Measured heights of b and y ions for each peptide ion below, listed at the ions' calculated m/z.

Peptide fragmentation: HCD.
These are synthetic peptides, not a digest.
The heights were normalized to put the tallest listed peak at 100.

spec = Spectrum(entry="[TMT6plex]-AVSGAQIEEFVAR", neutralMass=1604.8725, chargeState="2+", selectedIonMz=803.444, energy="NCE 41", moz=[175.12,301.21,743.42,492.29,544.33,615.37,400.28,621.34,1114.59,1206.61,246.16,487.31,856.51,1119.58,985.55,1305.68,863.46,750.38,1261.66], y=[100.00,93.99,87.01,35.01,35.01,34.01,32.01,27.00,18.01,17.00,16.00,16.00,14.00,14.00,13.00,11.00,7.00,6.00,4.00], ann=["y(1)","b(1)","b(6)","y(4)","b(4)","b(5)","b(2)","y(5)","b(9)","y(11)","y(2)","b(3)","b(7)","y(10)","b(8)","y(12)","y(7)","y(6)","b(10)"])

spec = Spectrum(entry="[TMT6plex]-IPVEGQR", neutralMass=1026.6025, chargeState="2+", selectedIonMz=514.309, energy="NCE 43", moz=[685.36,343.25,360.20,175.12,539.38,489.24,440.31,588.31,725.44,303.18], y=[100.00,89.99,56.98,52.98,24.00,10.00,9.00,8.00,6.00,3.00], ann=["y(6)","b(1)","y(3)","y(1)","b(3)","y(4)","b(2)","y(5)","b(5)","y(2)"])

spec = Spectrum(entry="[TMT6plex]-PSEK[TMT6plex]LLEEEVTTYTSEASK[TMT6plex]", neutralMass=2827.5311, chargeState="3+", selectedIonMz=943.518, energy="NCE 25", moz=[851.47,806.96,857.49,1148.10,989.54,1183.62,1040.07,1227.14,376.28,750.42,757.43,463.31,534.34,1014.53,1216.63,1115.58,908.01,663.39,563.87,692.91,628.39,1083.58], y=[100.00,91.65,63.87,61.13,58.35,58.35,56.93,56.93,55.57,54.15,52.78,51.37,50.00,48.61,33.33,31.93,26.39,23.61,22.22,19.45,18.05,18.05], ann=["y(6)","b(10)^2+","b(11)^2+","b(16)^2+","b(13)^2+","b(17)^2+","b(14)^2+","b(18)^2+","y(1)","y(5)","b(9)^2+","y(2)","y(3)","y(7)","y(9)","y(8)","b(12)^2+","y(4)","b(6)^2+","b(8)^2+","b(7)^2+","b(15)^2+"])

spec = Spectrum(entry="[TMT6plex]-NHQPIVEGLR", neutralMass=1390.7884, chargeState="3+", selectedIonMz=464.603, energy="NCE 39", moz=[481.27,344.21,573.34,305.17,783.47,345.22,241.14,175.12,474.27,609.33,686.42,353.70,392.24,288.20,410.24], y=[100.00,87.99,70.02,62.01,58.98,50.00,32.01,28.00,28.00,25.00,24.00,6.00,3.00,2.00,2.00], ann=["b(2)","b(1)","y(5)","b(3)^2+","y(7)","y(3)","b(2)^2+","y(1)","y(4)","b(3)","y(6)","b(4)^2+","y(7)^2+","y(2)","b(5)^2+"])

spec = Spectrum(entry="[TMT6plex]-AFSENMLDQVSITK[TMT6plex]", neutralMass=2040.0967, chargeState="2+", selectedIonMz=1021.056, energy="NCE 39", moz=[376.28,477.32,301.21,778.39,677.44,448.28,1137.54,664.35,909.43,535.31,590.41,904.57,776.51,1022.52,1265.60,1019.59,1132.68,1364.67,1263.72,1451.70,1377.76,1506.80], y=[100.00,89.01,87.99,68.99,66.99,52.98,47.00,45.00,39.99,30.00,27.00,26.00,18.99,18.99,18.01,15.00,9.00,8.00,4.00,4.00,3.00,1.00], ann=["y(1)","y(2)","b(1)","b(5)","y(4)","b(2)","b(8)","b(4)","b(6)","b(3)","y(3)","y(6)","y(5)","b(7)","b(9)","y(7)","y(8)","b(10)","y(9)","b(11)","y(10)","y(11)"])